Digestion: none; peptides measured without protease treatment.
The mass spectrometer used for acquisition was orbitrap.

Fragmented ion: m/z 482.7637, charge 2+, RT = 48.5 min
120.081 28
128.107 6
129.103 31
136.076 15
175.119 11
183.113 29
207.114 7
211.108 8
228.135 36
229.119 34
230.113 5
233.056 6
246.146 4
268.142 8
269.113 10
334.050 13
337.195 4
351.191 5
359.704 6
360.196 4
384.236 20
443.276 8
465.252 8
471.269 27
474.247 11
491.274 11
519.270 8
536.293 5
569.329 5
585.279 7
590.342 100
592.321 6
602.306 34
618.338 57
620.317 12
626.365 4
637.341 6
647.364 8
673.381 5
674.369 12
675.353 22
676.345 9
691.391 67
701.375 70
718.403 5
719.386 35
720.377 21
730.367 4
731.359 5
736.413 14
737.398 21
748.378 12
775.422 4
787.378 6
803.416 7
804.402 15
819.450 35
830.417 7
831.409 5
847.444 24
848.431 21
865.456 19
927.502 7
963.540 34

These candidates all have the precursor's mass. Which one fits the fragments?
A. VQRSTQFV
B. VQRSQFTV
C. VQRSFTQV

Chosen: C (VQRSFTQV).

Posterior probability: 0.99
Fragment annotation:
| m/z | ion |
|---|---|
| 120.081 | F immonium |
| 211.108 | b2-NH3 |
| 228.135 | b2 |
| 229.119 | y2-NH3 |
| 230.113 | int. TQ |
| 246.146 | y2 |
| 351.191 | b6-H2O++ |
| 360.196 | b6++ |
| 384.236 | b3 |
| 443.276 | a4 |
| 471.269 | b4 |
| 519.270 | int. QRSF |
| 590.342 | a5 |
| 618.338 | b5 |
| 691.391 | a6 |
| 701.375 | b6-H2O |
| 719.386 | b6 |
| 737.398 | y6 |
| 819.450 | a7 |
| 830.417 | b7-NH3 |
| 847.444 | b7 |
| 848.431 | y7-NH3 |
| 865.456 | y7 |